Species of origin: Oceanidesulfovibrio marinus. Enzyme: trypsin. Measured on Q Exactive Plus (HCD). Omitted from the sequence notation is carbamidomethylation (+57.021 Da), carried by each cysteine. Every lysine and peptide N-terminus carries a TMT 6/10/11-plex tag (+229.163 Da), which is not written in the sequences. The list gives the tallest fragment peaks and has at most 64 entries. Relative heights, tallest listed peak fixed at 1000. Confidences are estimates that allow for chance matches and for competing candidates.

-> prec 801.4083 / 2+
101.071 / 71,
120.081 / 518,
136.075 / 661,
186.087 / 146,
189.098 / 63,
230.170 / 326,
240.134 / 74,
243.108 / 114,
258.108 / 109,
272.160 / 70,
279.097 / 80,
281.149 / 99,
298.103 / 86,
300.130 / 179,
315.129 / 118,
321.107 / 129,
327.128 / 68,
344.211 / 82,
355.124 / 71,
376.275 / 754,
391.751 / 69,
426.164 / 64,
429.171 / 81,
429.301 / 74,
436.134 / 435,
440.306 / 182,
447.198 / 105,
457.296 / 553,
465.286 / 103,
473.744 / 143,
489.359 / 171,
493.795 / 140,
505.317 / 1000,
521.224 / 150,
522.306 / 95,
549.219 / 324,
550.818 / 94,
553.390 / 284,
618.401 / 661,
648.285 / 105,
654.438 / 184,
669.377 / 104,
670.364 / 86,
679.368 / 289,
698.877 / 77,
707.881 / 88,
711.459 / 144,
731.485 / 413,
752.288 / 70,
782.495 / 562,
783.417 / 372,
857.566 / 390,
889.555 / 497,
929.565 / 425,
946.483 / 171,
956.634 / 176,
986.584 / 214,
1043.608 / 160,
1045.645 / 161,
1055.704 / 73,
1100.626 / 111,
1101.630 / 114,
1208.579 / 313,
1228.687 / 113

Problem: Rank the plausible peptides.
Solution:
1) NIPDNYFDIVY, 0.99

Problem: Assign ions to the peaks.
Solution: y2 = 281.149 | b1 = 344.211 | b2 = 457.296 | b4 = 669.377 | b5 = 783.417 | b6 = 946.483 | b8 = 1208.579 | a2 = 429.301 | PDN internal = 327.128 | YFD internal = 426.164 | PDNYFD internal = 752.288 | immonium F = 120.081 | immonium Y = 136.075 | cleaved tag = 230.170

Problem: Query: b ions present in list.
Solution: b1, b2, b4, b5, b6 and b8.

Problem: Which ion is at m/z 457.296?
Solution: The peak at m/z 457.296 is assigned to b2, which represents the first 2 residues (NI), charge 1+.